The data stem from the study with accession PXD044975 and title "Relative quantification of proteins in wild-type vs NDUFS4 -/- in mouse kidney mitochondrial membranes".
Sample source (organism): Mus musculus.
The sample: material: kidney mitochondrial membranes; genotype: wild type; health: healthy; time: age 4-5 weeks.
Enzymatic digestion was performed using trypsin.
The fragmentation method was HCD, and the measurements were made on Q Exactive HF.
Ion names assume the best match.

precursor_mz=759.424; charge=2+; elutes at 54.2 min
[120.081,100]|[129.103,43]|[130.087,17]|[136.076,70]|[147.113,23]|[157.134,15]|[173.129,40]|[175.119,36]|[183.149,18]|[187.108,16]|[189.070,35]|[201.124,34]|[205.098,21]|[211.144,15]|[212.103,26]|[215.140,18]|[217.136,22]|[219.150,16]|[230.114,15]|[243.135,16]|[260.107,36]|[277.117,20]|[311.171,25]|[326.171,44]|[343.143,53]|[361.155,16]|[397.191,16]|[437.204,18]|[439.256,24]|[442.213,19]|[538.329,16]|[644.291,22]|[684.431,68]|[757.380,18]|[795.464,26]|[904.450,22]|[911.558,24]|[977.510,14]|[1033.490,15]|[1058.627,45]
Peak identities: 120.081 imm F; 684.431 y6; 343.143 b4-H2O; 1058.627 y9; 326.171 PLD internal; 129.103 y1-H2O; 173.129 TV-CO internal; 260.107 b3; 189.070 b2; 201.124 TV internal; 212.103 GAT-H2O internal; 795.464 y7-NH3; 439.256 PLDL internal; 911.558 y8; 147.113 y1; 442.213 b5-H2O; 183.149 PL-CO internal; 130.087 y1-NH3; 538.329 PLDLV internal; 361.155 b4; 211.144 PL internal; 230.114 GAT internal
Top hit: MGATVFVQPLDLVK
ID confidence: confident
Molecular formula: C70H116N16O19S
Theoretical neutral mass: 1516.8323 Da
Explained intensity: 65%
Backbone bonds with an ion: 7 of 13
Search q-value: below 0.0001
From protein: Mitochondrial 2-oxoglutarate/malate carrier protein (Slc25a11, Q9CR62)
Species: Mus musculus
Order not fixed by the main ion series: M1-G2, V7-Q8, P9-V13